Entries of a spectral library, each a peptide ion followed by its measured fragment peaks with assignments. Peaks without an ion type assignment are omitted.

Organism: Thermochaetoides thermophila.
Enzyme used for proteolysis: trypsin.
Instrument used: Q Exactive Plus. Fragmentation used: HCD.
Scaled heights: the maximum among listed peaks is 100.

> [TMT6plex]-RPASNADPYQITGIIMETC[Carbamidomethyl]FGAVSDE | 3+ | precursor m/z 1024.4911
120.08 <14%> immonium F, 133.04 <4%> immonium C(cam), 136.07 <3%> immonium Y, 148.06 <17%> y1, 175.07 <4%> SD-CO internal, 203.07 <13%> SD internal
205.10 <5%> FG internal, 230.17 <6%> cleaved tag, 245.08 <3%> y2-H2O, 261.09 <5%> ME internal, 262.08 <3%> TC[Carbamidomethyl] internal, 263.09 <19%> y2
272.16 <3%> ITG internal, 276.13 <6%> FGA internal, 280.11 <4%> C[Carbamidomethyl]F-CO internal, 308.11 <3%> C[Carbamidomethyl]F internal, 315.16 <3%> GAVS internal, 344.13 <4%> MET-H2O internal
350.12 <14%> y3, 362.14 <3%> MET internal, 365.13 <10%> C[Carbamidomethyl]FG internal, 386.27 <8%> b1, 389.18 <11%> PYQ internal, 436.16 <4%> C[Carbamidomethyl]FGA internal
449.19 <4%> y4, 471.25 <77%> b7²⁺, 502.27 <3%> PYQI internal, 519.78 <9%> b8²⁺, 601.31 <15%> b9²⁺, 660.33 <5%> PYQITG internal
665.34 <76%> b10²⁺, 721.88 <31%> b11²⁺, 724.31 <4%> y7, 755.43 <3%> b5, 763.40 <10%> b12-H2O²⁺, 772.40 <25%> b12²⁺
791.91 <21%> b13-H2O²⁺, 800.92 <83%> b13²⁺, 808.46 <3%> b6-H2O, 826.47 <4%> b6, 848.95 <5%> b14-NH3²⁺, 857.46 <81%> b14²⁺
914.00 <54%> b15²⁺, 924.47 <6%> b7-NH3, 941.50 <100%> b7, 979.52 <14%> b16²⁺, 1035.53 <3%> b17-NH3²⁺, 1044.04 <20%> b17²⁺
1085.56 <7%> b18-H2O²⁺, 1094.57 <7%> b18²⁺, 1165.57 <3%> b19-H2O²⁺, 1173.61 <4%> a9, 1174.58 <6%> b19²⁺, 1201.61 <9%> b9
1248.11 <3%> b20²⁺, 1276.63 <5%> b21²⁺, 1277.13 <12%> b21²⁺ 13C, 1312.15 <5%> b22²⁺, 1329.67 <8%> b10, 1442.75 <4%> b11
How sure: 0.99

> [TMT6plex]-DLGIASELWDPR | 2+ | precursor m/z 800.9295
158.09 <1%> y1-NH3, 159.09 <2%> immonium W, 175.12 <9%> y1, 230.17 <6%> cleaved tag, 254.16 <2%> y2-H2O, 255.14 <6%> y2-NH3
272.17 <100%> y2, 345.20 <7%> b1, 430.29 <2%> a2, 458.28 <4%> b2, 515.30 <7%> b3, 600.39 <3%> a4
628.39 <9%> b4, 686.36 <1%> y5, 699.42 <9%> b5, 786.46 <4%> b6, 887.51 <2%> a7, 897.49 <2%> b7-H2O
915.50 <11%> b7, 973.47 <1%> y8, 1000.59 <1%> a8, 1028.58 <8%> b8, 1143.58 <2%> y10, 1214.66 <2%> b9
1256.66 <1%> y11, 1311.67 <1%> b10-H2O, 1329.69 <31%> b10
How sure: 0.99

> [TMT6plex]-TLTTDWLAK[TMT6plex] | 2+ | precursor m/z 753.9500
159.09 <4%> immonium W, 217.08 <3%> TD internal, 230.17 <76%> cleaved tag, 303.22 <9%> a1, 331.22 <36%> b1, 376.27 <69%> y1
416.31 <9%> a2, 426.29 <3%> b2-H2O, 444.30 <26%> b2, 447.31 <59%> y2, 545.35 <21%> b3, 560.40 <29%> y3
628.38 <3%> b4-H2O, 646.40 <8%> b4, 743.41 <4%> b5-H2O, 744.94 <28%> prec-H2O²⁺, 746.48 <86%> y4, 761.42 <100%> b5
861.50 <18%> y5, 919.51 <7%> a6, 947.50 <26%> b6, 962.55 <20%> y6, 1032.59 <3%> a7, 1060.59 <27%> b7
1063.60 <25%> y7, 1131.62 <16%> b8, 1176.68 <19%> y8
How sure: 0.99